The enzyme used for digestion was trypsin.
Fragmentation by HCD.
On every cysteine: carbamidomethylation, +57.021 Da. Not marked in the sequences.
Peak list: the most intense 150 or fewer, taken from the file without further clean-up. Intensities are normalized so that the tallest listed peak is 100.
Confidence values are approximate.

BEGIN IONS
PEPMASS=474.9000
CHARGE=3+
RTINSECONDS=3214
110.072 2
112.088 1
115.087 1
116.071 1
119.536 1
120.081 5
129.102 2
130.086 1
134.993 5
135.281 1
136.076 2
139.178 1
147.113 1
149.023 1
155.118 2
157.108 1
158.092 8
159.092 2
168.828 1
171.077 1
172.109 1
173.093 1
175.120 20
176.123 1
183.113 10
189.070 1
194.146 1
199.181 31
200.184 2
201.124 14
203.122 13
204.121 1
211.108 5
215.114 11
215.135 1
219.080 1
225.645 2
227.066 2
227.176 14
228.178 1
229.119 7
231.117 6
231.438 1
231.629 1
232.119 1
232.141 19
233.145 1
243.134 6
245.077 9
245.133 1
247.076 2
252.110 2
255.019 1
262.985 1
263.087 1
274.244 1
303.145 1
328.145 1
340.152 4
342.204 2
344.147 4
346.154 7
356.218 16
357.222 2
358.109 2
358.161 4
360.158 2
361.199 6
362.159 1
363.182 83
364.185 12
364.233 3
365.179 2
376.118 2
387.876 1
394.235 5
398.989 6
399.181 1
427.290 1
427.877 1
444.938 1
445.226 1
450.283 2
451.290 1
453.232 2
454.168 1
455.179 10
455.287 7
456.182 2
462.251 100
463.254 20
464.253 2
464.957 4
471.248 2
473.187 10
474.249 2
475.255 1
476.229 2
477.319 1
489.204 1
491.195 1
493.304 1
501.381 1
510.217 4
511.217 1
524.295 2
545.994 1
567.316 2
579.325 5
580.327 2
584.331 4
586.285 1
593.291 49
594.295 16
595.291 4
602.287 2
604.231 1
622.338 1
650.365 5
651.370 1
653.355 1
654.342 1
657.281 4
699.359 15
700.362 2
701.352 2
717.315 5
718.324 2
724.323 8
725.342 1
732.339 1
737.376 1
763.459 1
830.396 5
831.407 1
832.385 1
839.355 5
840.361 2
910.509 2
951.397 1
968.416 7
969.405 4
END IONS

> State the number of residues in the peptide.
12 residues.

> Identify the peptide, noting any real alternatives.
LIEVEDMMVMGR (secure, 99%)

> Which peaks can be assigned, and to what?
175.12 y1 +R, 232.14 y2 +G, 363.18 y3 +M, 462.25 y4 +V, 231.63 y4++, 593.29 y5 +M, 839.36 y7 +DM, 227.18 b2 +LI, 356.22 b3 +E, 455.29 b4 +V, 584.33 b5 +E, 699.36 b6 +D, 830.40 b7 +M, 157.11 y1-H2O, 158.09 y1-NH3, 215.11 y2-NH3, 346.15 y3-NH3, 445.23 y4-NH3, 199.18 a2, 427.29 a4, 189.07 int(MG), 201.12 int(EV-CO), 203.12 int(MV-CO), 211.11 int(EV-H2O), 219.08 int(DM-CO), 227.07 int(ED-H2O), 229.12 int(EV), 231.12 int(MV), 243.13 int(IE), 245.08 int(ED), 247.08 int(DM), 263.09 int(MM), 340.15 int(EVE-H2O), 342.20 int(IEV), 344.15 int(VED), 358.11 int(EDM-H2O), 358.16 int(EVE), 362.16 int(MMV), 376.12 int(EDM), 471.25 int(IEVE), 473.19 int(EVED), 112.09 imm(R-NH3), 176.12 y1 M+1, 200.18 a2 M+1, 228.18 b2 M+1, 232.12 int(MV) M+1, 233.15 y2 M+1, 357.22 b3 M+1, 364.19 y3 M+1, 463.25 y4 M+1, 594.30 y5 M+1, 700.36 b6 M+1, 831.41 b7 M+1, 840.36 y7 M+1

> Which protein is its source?
Smoothelin-like protein 2 (SMTNL2, Q2TAL5), residues 428 to 439.

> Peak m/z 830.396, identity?
It is b7 at m/z 830.396: the first 7 residues (LIEVEDM), charge 1+.

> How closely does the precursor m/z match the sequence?
Calculated m/z: 474.8978; error: +4.6 ppm.

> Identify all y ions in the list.
y1, y2, y3, y4, y5 and y7.